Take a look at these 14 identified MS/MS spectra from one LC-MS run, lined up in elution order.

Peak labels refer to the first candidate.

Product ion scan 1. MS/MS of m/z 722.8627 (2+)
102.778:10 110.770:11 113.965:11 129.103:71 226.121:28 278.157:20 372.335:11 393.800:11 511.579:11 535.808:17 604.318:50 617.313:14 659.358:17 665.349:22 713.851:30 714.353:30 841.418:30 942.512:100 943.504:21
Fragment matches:
- y2, 278.157
- y5, 604.318
- y8, 942.512
- y9++, 535.808
- y12++, 665.349
- b8, 841.418
- y1-H2O, 129.103
- parent-H2O++, 713.851
- parent-NH3++, 714.353
- internal QP, 226.121
Shortlist:
1) DGSDKPLQPQTMK - 0.90
Elemental formula: C60H101N17O22S
Measured neutral mass: 1443.711 Da
Order not shown by the fragments: G2-D4, P6-Q8, P9-T11, M12-K13

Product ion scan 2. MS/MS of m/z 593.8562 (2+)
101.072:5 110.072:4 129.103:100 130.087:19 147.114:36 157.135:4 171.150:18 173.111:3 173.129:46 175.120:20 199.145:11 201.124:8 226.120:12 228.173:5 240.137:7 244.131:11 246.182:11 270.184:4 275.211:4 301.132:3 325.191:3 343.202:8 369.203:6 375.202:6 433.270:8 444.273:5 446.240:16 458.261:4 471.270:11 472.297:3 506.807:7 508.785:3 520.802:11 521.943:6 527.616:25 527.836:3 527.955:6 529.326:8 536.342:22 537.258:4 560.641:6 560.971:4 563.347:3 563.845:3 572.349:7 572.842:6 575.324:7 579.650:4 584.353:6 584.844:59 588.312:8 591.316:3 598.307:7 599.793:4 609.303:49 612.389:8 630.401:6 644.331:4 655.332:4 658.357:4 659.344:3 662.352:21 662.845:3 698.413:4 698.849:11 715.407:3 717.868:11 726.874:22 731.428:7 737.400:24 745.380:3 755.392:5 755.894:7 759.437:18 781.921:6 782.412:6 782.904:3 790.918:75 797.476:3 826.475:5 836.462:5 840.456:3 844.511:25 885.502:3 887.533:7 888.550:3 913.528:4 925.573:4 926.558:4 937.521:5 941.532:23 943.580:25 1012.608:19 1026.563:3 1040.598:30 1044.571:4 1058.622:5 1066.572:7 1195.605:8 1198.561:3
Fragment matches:
- y1, 147.114
- y2, 246.182
- y5, 575.324
- y6, 731.428
- y7, 844.511
- y8, 943.580
- y8++, 472.297
- y9++, 536.342
- b2, 244.131
- b3, 343.202
- b5, 612.389
- b8, 941.532
- b8++, 471.270
- b9, 1040.598
- b9++, 520.802
- y1-H2O, 129.103
- y1-NH3, 130.087
- y2-H2O, 228.173
- y8-H2O, 925.573
- y8-NH3, 926.558
- b2-H2O, 226.120
- b3-H2O, 325.191
- a8, 913.528
- a9, 1012.608
Shortlist:
1) DKVLRPTMVK - 0.99
Elemental formula: C52H95N15O14S
Measured neutral mass: 1185.698 Da
Order not shown by the fragments: P6-M8
Likely co-fragmented peptide: TVKEKEETVKYAAER [z=3] - y1 175.120, b2 201.124, y3 375.202, y4 446.240, b4 458.261, y5 609.303, b6 715.407, y6 737.400, y7 836.462, y8 937.521, y10 1195.605

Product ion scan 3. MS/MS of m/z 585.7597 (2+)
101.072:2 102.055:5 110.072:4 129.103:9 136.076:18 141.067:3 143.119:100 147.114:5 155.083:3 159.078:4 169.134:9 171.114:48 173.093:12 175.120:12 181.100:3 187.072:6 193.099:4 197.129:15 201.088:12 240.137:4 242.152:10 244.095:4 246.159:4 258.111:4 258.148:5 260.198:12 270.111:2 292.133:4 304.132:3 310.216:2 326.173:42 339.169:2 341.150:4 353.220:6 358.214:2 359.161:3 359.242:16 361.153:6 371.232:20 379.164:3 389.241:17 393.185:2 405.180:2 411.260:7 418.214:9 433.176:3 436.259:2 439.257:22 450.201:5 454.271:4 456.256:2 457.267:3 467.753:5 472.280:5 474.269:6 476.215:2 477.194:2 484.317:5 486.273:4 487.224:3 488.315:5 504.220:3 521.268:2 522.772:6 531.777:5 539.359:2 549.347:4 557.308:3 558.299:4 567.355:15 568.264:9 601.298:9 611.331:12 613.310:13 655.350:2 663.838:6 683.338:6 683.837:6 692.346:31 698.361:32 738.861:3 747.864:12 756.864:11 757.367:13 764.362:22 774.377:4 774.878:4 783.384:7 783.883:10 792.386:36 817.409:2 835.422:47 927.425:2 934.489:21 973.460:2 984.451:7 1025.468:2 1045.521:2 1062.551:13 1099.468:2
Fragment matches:
- y1, 147.114
- y4, 358.214
- y5, 486.273
- y6, 601.298
- y7, 764.362
- y8, 927.425
- y9, 984.451
- y10, 1099.468
- b2, 187.072
- b3, 244.095
- y1-H2O, 129.103
- a2, 159.078
- immonium Q, 101.072
- immonium Y, 136.076
Shortlist:
1) ADGYYDQGGPK - 0.90
Elemental formula: C51H71N13O19
Measured neutral mass: 1169.505 Da
Order not shown by the fragments: G8-P10
Likely co-fragmented peptide: AVAEGTYQVHSHDIAR [z=3] - b2 171.114, y1 175.120, b3 242.152, y2 246.159, y3 359.242, y4 474.269, y5 611.331, y6 698.361, y7 835.422, y8 934.489, y9 1062.551

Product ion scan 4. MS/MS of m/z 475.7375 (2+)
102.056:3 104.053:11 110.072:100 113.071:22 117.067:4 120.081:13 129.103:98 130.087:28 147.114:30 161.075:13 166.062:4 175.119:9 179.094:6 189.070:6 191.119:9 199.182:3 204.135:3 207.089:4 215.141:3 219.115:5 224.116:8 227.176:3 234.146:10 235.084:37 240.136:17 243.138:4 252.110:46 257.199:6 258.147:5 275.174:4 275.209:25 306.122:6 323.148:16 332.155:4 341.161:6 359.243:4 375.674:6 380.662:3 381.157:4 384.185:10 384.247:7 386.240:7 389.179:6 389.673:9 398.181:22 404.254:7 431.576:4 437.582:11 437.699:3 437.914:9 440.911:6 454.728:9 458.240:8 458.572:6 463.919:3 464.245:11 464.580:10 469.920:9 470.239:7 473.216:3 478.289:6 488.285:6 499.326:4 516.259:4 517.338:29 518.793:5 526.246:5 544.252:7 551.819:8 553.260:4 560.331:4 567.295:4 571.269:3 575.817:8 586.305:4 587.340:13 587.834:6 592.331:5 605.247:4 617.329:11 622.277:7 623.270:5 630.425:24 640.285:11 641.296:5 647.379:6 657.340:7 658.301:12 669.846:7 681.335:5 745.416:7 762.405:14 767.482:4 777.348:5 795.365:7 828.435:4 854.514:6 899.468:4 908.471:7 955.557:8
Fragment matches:
- y1, 147.114
- y2, 204.135
- y3, 275.174
- y7, 647.379
- y8, 762.405
- b2, 189.070
- y1-H2O, 129.103
- y1-NH3, 130.087
- y3-NH3, 258.147
- a2, 161.075
- immonium M, 104.053
Shortlist:
1) GMDSATLAGK - 0.90
Elemental formula: C38H67N11O15S
Measured neutral mass: 949.460 Da
Order not shown by the fragments: G1-M2, S4-L7
Likely co-fragmented peptide: NHAFTSHILEKK [z=3] - b2 252.110, y2 275.209, b3 323.148, y3 404.254, y4 517.338, b5 571.269, y5 630.425, b6 658.301, y6 767.482, y7 854.514, y8 955.557

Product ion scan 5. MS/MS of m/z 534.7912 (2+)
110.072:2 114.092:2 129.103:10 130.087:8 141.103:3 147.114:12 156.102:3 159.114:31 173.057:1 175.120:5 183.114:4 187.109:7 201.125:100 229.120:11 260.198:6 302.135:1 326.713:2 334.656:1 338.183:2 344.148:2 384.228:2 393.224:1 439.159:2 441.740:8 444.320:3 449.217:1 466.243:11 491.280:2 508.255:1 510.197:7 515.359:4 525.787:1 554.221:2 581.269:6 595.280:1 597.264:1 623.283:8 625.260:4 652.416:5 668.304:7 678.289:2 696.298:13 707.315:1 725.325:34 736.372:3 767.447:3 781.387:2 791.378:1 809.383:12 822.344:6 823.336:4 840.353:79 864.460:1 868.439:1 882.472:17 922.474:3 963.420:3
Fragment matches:
- y1, 147.114
- y2, 260.198
- y4, 444.320
- y5, 515.359
- y6, 652.416
- y6++, 326.713
- y7, 767.447
- y7++, 384.228
- y8, 882.472
- y8++, 441.740
- y9++, 491.280
- b2, 187.109
- b3, 302.135
- b5, 554.221
- b6, 625.260
- b7, 696.298
- b8, 809.383
- b9, 922.474
- y1-H2O, 129.103
- y1-NH3, 130.087
- y8-H2O, 864.460
- b7-H2O, 678.289
- b8-H2O, 791.378
- a2, 159.114
- a6, 597.264
- a8, 781.387
- parent-H2O++, 525.787
- internal HAAI, 393.224
- internal DDHA, 439.159
- immonium H, 110.072
Shortlist:
1) SVDDHAAILK - 0.99
Elemental formula: C46H77N13O16
Measured neutral mass: 1067.568 Da
Order not shown by the fragments: none
Likely co-fragmented peptide: DIDGSDQYR [z=2] - y1 175.120, b2 229.120, y2 338.183, b3 344.148, y3 466.243, y4 581.269, y5 668.304, y6 725.325, y7 840.353

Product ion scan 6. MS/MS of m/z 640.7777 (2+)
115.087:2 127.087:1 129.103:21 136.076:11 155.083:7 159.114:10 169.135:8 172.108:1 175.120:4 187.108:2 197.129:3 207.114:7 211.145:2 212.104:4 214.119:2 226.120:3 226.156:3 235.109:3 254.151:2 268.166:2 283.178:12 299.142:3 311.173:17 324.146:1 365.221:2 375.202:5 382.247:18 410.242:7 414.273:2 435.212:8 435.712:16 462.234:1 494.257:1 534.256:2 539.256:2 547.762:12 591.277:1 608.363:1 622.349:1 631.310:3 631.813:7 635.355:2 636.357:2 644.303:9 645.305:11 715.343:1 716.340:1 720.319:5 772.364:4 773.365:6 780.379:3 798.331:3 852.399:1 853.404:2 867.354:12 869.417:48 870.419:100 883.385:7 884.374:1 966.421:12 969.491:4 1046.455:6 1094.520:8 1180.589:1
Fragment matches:
- y5, 462.234
- y6, 591.277
- y7, 720.319
- y8, 883.385
- y9, 1046.455
- b2, 235.109
- y1-H2O, 129.103
- y2-NH3, 187.108
- a2, 207.114
- immonium Y, 136.076
Shortlist:
1) AYYYEENGSGK - 0.90
Elemental formula: C57H77N13O21
Measured neutral mass: 1279.541 Da
Order not shown by the fragments: A1-Y2, N7-K11
Likely co-fragmented peptide: VGGPVPGAPGDAER [z=2] - y1 175.120, b3 214.119, b4 311.173, y3 375.202, b5 410.242, b8 635.355, y6 644.303, y7 715.343, y8 772.364, y9 869.417

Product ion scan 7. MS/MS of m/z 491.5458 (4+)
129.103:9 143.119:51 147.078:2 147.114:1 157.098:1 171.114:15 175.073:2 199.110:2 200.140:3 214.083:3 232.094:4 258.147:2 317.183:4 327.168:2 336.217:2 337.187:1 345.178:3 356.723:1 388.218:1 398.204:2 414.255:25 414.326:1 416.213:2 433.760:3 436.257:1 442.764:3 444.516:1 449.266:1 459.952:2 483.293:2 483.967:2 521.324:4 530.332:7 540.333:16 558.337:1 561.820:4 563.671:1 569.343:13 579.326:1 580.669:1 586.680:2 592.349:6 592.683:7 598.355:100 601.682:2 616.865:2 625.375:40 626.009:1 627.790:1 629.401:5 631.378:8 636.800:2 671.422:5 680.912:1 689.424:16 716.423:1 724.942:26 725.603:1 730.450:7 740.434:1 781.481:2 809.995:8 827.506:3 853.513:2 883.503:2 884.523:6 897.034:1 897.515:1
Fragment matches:
- y5, 558.337
- y6, 671.422
- y6++, 336.217
- y8, 883.503
- y11++, 625.375
- y12++, 689.424
- y12+++, 459.952
- y13++, 724.942
- y14++, 781.481
- y14+++, 521.324
- y15++, 809.995
- y15+++, 540.333
- y16++, 853.513
- y16+++, 569.343
- y17++, 897.034
- y17+++, 598.355
- y18+++, 631.378
- b2, 171.114
- b3, 258.147
- b4, 345.178
- y11-NH3++, 616.865
- y12-NH3++, 680.912
- y13-NH3++, 716.423
- b4-H2O, 327.168
- a2, 143.119
- a4, 317.183
- internal SS-CO, 147.078
- internal SS, 175.073
- internal AK, 200.140
- internal SSG-H2O, 214.083
- internal SSG, 232.094
- internal PLRPD, 579.326
Shortlist:
1) AVSSGLAKPLRPDLGTKPR - 0.99
Elemental formula: C86H151N27O25
Measured neutral mass: 1962.154 Da
Order not shown by the fragments: P9-R11, P12-D13, G15-R19
Likely co-fragmented peptide: VGPTVAAAVAK [z=2] - y1 147.114, b2 157.098, y6 530.332, y7 629.401, y8 730.450, y9 827.506, y10 884.523

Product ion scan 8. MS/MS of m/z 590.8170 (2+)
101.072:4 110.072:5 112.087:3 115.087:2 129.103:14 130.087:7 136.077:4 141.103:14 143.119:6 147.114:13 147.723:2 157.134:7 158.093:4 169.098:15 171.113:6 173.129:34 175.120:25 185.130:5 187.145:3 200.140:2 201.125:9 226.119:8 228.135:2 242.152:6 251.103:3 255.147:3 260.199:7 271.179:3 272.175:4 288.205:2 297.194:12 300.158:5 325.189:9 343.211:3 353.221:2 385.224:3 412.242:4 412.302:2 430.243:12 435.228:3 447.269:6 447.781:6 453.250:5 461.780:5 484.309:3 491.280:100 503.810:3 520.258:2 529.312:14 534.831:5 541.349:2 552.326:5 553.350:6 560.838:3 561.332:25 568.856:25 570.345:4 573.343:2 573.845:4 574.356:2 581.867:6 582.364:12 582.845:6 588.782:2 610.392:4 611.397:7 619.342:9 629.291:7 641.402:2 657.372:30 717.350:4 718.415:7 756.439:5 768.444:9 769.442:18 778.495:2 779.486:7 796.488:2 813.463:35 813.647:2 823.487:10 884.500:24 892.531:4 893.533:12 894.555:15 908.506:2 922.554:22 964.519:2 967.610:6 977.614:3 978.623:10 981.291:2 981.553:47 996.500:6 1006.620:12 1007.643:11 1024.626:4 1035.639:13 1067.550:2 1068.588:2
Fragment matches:
- y1, 147.114
- y6, 619.342
- y7, 718.415
- y9, 996.500
- y10, 1067.550
- b2, 185.130
- b3, 300.158
- y1-H2O, 129.103
- y1-NH3, 130.087
- a2, 157.134
- immonium Q, 101.072
- immonium Y, 136.077
Shortlist:
1) LADYVGQSTVK - 0.90
Elemental formula: C52H85N13O18
Measured neutral mass: 1179.619 Da
Order not shown by the fragments: G6-V10
Likely co-fragmented peptide: TVPAGVQVSAPR [z=2] - y1 175.120, b2 201.125, y2 272.175, y3 343.211, y4 430.243, y5 529.312, y6 657.372, y7 756.439, y8 813.463, y9 884.500, y10 981.553

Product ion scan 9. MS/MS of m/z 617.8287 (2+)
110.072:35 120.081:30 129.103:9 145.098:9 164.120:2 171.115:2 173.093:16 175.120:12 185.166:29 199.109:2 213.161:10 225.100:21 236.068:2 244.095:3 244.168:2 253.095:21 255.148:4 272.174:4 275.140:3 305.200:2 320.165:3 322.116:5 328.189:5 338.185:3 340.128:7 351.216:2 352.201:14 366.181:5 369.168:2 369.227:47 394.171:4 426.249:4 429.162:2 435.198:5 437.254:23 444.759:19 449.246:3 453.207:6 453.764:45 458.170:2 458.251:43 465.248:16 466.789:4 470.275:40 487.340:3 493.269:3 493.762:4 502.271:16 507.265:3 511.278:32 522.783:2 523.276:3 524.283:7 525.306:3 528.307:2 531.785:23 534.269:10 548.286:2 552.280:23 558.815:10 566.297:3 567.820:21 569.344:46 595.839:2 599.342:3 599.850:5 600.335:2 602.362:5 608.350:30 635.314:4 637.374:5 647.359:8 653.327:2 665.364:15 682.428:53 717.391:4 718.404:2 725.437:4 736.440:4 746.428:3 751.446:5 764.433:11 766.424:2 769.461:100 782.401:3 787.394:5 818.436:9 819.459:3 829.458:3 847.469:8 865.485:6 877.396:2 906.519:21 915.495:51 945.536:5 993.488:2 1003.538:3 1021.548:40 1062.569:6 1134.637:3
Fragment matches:
- y4, 487.340
- y5, 602.362
- y6, 717.391
- y7, 818.436
- y8, 915.495
- y8++, 458.251
- y9, 1062.569
- y9++, 531.785
- b2, 173.093
- b3, 320.165
- y1-H2O, 129.103
- y8-H2O++, 449.246
- y9-H2O++, 522.783
- y9-NH3++, 523.276
- a2, 145.098
- immonium F, 120.081
Shortlist:
1) TAFPTDDALRK - 0.99
Elemental formula: C54H87N15O18
Measured neutral mass: 1233.643 Da
Order not shown by the fragments: T1-A2, A8-K11
Likely co-fragmented peptide: VLDHSLVTPPR [z=2] - y1 175.120, b2 213.161, y2 272.174, b3 328.189, y3 369.227, b4 465.248, y4 470.275, b5 552.280, y5 569.344, b6 665.364, y6 682.428, b7 764.433, y7 769.461, b8 865.485, y8 906.519, y9 1021.548, y10 1134.637

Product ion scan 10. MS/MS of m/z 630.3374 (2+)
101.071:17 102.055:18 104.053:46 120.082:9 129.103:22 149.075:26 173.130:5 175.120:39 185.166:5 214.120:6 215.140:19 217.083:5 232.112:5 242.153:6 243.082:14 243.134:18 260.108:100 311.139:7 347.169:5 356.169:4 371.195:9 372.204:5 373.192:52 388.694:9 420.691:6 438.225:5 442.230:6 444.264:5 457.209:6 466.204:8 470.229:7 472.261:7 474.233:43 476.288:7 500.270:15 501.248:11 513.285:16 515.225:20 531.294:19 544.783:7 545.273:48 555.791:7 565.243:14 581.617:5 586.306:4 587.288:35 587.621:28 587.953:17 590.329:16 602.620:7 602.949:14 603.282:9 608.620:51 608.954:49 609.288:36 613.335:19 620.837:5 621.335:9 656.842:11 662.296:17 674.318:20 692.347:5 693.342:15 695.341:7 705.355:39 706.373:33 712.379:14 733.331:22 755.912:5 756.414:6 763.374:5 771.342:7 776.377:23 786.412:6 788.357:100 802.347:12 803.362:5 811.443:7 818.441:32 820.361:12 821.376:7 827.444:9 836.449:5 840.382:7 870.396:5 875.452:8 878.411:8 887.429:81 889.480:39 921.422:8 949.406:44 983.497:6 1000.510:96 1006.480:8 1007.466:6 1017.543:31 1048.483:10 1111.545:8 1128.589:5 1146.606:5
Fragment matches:
- y1, 175.120
- y4, 476.288
- y5, 590.329
- y6, 705.355
- y7, 818.441
- y8, 889.480
- y9, 1017.543
- b2, 243.134
- b3, 371.195
- b4, 442.230
- y9-NH3, 1000.510
- y9-H2O++, 500.270
- a2, 215.140
- parent-H2O++, 621.335
- immonium Q, 101.071
- immonium E, 102.055
Shortlist:
1) IEQALDNSTLR - 0.99
Elemental formula: C52H90N16O20
Measured neutral mass: 1258.660 Da
Order not shown by the fragments: I1-E2, S8-L10
Likely co-fragmented peptide: MQLVNEAPSDR [z=2] - b2 260.108, b3 373.192, b4 472.261, y4 474.233, y5 545.273, b5 586.306, y6 674.318, y7 788.357, y8 887.429

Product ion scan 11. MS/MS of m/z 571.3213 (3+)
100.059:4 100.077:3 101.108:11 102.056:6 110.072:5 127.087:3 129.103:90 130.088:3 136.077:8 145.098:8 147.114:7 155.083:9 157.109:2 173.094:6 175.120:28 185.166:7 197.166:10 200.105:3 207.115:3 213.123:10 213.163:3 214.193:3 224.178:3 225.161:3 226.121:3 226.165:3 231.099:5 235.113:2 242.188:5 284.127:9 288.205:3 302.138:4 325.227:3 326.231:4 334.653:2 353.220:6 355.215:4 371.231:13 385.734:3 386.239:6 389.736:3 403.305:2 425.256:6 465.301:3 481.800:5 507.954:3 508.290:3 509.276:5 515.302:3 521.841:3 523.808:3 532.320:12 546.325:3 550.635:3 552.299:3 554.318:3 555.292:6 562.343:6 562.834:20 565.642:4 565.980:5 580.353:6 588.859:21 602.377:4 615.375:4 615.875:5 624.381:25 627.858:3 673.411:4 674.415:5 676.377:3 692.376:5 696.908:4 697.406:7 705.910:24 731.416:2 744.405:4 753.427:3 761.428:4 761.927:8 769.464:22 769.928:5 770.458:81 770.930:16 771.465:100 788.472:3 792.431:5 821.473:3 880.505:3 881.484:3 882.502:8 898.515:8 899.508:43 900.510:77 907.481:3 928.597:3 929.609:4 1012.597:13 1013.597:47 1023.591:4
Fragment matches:
- y1, 175.120
- y6++, 389.736
- y7++, 425.256
- y8++, 481.800
- y9++, 532.320
- y10++, 588.859
- y11++, 624.381
- y12++, 705.910
- b2, 173.094
- b3, 302.138
- y1-H2O, 157.109
- y6-NH3, 761.428
- y9-NH3++, 523.808
- y10-NH3++, 580.353
- y11-H2O++, 615.375
- y11-NH3++, 615.875
- y12-H2O++, 696.908
- y12-NH3++, 697.406
- y13-NH3++, 761.927
- b2-H2O, 155.083
- b3-H2O, 284.127
- a2, 145.098
- parent-NH3+++, 565.642
- immonium E, 102.056
- immonium H, 110.072
- immonium Y, 136.077
- parent-NH3+++ isotope, 565.980
Shortlist:
1) ATEYALTLAGRPHRR - 0.99
Elemental formula: C74H122N26O21
Measured neutral mass: 1710.942 Da
Order not shown by the fragments: A1-T2, G10-R14

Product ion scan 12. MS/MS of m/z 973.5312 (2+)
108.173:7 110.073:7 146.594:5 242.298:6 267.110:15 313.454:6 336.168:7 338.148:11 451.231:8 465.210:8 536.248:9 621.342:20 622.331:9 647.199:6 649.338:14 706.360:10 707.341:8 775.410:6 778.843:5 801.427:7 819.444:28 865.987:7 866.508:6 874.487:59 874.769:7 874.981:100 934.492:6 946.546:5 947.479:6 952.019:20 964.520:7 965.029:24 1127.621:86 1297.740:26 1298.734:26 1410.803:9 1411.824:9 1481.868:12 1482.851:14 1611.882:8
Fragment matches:
- y8, 801.427
- y11, 1127.621
- y13, 1297.740
- y14, 1410.803
- y15, 1481.868
- y17++, 874.487
- b3, 336.168
- b4, 465.210
- b5, 536.248
- b6, 649.338
- b7, 706.360
- b8, 819.444
- y17-NH3++, 865.987
- a6, 621.342
- parent-H2O++, 964.520
- parent-NH3++, 965.029
- internal HE, 267.110
- internal HEA, 338.148
- internal HEAL, 451.231
- immonium H, 110.073
- y17++ isotope, 874.981
- y13 isotope, 1298.734
Shortlist:
1) TPHEALGIPTKEANAAGLR - 0.90
Elemental formula: C84H140N26O27
Measured neutral mass: 1945.048 Da
Order not shown by the fragments: T1-P2, P9-K11, E12-R19

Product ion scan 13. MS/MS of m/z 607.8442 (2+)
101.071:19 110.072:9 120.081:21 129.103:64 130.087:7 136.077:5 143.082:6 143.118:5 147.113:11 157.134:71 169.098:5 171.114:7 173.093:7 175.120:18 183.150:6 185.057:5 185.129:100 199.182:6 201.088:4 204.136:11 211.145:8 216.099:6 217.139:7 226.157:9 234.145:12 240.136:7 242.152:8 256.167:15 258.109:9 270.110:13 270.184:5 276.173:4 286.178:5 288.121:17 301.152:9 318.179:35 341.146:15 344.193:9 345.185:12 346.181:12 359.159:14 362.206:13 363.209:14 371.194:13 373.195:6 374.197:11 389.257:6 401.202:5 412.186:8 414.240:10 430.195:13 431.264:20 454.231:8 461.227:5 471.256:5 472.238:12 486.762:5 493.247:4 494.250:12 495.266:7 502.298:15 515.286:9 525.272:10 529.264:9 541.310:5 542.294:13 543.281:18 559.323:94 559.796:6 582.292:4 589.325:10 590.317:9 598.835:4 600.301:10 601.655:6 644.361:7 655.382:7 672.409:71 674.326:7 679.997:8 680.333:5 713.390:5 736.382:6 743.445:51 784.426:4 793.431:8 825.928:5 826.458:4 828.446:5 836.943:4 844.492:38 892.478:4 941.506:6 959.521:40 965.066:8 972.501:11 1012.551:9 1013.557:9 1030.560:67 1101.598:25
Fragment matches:
- y1, 147.113
- y2, 204.136
- y3, 318.179
- y4, 431.264
- y5, 502.298
- y6, 559.323
- y7, 672.409
- y8, 743.445
- y9, 844.492
- y10, 959.521
- y11, 1030.560
- y12, 1101.598
- b2, 185.129
- b3, 256.167
- b4, 371.194
- b5, 472.238
- b6, 543.281
- b8, 713.390
- b9, 784.426
- y1-H2O, 129.103
- y1-NH3, 130.087
- y3-NH3, 301.152
- y4-NH3, 414.240
- y6-NH3, 542.294
- y7-NH3, 655.382
- y10-H2O, 941.506
- y10-H2O++, 471.256
- y11-H2O, 1012.551
- b5-H2O, 454.231
- b6-H2O, 525.272
- a2, 157.134
- a6, 515.286
- parent-H2O++, 598.835
- internal AA, 143.082
- internal IG-CO, 143.118
- internal IG, 171.114
- internal TA, 173.093
- internal AIG, 242.152
- internal AAD, 258.109
- internal ADT-H2O, 270.110
- internal TAI, 286.178
- internal ADT, 288.121
- internal AADT, 359.159
- y11-H2O isotope, 1013.557
Shortlist:
1) LAADTAIGAINGK - 0.99
Elemental formula: C52H91N15O18
Measured neutral mass: 1213.674 Da
Order not shown by the fragments: none

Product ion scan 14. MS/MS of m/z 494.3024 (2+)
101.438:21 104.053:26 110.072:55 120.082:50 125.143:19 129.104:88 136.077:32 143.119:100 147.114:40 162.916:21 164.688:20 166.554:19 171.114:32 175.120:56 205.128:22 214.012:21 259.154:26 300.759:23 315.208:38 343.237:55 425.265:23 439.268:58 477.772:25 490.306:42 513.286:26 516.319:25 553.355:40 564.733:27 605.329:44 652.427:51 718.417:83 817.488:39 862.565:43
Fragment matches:
- y1, 147.114
- y3, 343.237
- y4, 490.306
- y5, 605.329
- y6, 718.417
- y7, 817.488
- b2, 171.114
- y1-H2O, 129.104
- a2, 143.119
- immonium F, 120.082
Shortlist:
1) GLVLDFPVK - 0.99
Elemental formula: C48H78N10O12
Measured neutral mass: 986.590 Da
Order not shown by the fragments: G1-L2, P7-V8

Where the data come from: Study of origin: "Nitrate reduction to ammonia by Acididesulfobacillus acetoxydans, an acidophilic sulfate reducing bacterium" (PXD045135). Sample source (organism): Acididesulfobacillus acetoxydans. Recorded for this sample: strain: DSM 29876; material: cells; medium: anoxic basal medium with glycerol and yeast extract; time: mid-exponential phase; treatment: nitrate as electron acceptor (20 mM nitrate). Digestion enzyme: trypsin. Acquisition: HCD on Orbitrap Exploris 480.